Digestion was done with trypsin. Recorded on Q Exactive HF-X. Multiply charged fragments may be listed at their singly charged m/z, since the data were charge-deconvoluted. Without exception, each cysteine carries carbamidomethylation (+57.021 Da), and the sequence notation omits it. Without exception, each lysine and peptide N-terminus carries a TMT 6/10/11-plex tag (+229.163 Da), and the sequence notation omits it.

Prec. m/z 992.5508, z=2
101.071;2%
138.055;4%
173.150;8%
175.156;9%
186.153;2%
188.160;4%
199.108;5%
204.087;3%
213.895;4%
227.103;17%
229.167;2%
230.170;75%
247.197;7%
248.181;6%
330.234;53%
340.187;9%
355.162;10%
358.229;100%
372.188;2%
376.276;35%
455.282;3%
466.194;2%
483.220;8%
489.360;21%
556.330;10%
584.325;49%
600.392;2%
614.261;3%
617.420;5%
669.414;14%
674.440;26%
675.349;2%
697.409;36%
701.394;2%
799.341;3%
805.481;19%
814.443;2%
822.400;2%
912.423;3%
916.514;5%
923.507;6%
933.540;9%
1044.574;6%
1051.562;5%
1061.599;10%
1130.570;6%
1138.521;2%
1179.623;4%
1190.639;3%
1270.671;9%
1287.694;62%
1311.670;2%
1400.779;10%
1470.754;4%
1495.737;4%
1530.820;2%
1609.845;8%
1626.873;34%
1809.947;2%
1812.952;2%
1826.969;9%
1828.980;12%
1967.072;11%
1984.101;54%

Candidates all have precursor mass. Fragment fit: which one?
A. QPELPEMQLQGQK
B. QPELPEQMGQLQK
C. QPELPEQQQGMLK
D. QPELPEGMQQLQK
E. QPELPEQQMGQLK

E
Matched b and y ions: 11 for A, 14 for B, 17 for C, 12 for D and 19 for E.

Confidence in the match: 99%
What each peak is: {"Imm-Q": 101.071, "int PE-CO": 199.108, "int PE": 227.103, "tag ion": 230.170, "a1": 330.234, "int PEL": 340.187, "int PEQ": 355.162, "b1": 358.229, "y1": 376.276, "b2": 455.282, "int PEQQ": 483.220, "y2": 489.360, "a3": 556.330, "b3": 584.325, "y3-NH3": 600.392, "int PEQQM": 614.261, "y3": 617.420, "a4": 669.414, "y4": 674.440, "b4": 697.409, "y5": 805.481, "y6-NH3": 916.514, "b6": 923.507, "y6": 933.540, "y7-NH3": 1044.574, "b7": 1051.562, "y7": 1061.599, "b8": 1179.623, "y8": 1190.639, "y9-NH3": 1270.671, "y9": 1287.694, "y10": 1400.779, "b11": 1495.737, "y12-NH3": 1609.845, "y12": 1626.873, "precursor": 1984.101}